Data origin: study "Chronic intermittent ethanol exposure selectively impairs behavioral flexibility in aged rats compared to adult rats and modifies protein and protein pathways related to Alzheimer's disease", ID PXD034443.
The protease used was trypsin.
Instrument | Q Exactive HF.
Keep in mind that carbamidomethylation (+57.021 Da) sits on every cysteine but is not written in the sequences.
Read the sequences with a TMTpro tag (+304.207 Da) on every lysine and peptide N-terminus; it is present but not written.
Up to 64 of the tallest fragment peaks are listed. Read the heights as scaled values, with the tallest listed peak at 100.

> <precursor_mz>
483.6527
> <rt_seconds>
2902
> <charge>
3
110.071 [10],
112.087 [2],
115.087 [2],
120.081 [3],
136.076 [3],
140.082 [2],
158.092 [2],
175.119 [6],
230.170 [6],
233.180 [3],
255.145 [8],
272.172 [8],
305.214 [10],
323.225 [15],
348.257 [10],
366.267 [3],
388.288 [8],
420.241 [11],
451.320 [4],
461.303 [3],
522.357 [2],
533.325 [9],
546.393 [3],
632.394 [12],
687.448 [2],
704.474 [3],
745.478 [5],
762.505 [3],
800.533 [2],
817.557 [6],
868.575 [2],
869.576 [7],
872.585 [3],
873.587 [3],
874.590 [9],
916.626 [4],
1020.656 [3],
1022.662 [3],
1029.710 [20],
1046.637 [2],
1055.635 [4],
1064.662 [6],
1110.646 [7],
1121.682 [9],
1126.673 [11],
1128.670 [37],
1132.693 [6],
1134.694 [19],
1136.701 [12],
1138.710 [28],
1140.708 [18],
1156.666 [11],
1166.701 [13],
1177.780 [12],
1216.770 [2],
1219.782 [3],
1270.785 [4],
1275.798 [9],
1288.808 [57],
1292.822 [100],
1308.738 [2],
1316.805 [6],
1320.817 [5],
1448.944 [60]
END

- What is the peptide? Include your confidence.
  DLVLKPR - confident, 99%

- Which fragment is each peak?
  1448.944 prec+ | 1029.710 y6+ | 632.394 b3+ | 1177.780 b5+ | 420.241 b1+ | 305.214 whole tag | 533.325 b2+ | 272.172 y2+ | 255.145 y2-NH3+ | 175.119 y1+ | 817.557 y4+ | 745.478 b4+ | 916.626 y5+ | 704.474 y3+ | 687.448 y3-NH3+ | 112.087 Imm-R-NH3 | 158.092 y1-NH3+ | 800.533 y4-NH3+

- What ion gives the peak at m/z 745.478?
  m/z: 745.478 | Ion: b4+ | Description: the first 4 residues (DLVL), charge 1+

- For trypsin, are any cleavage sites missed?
  No missed sites.

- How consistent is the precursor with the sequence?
  Expected m/z 483.6530; deviation -0.6 ppm.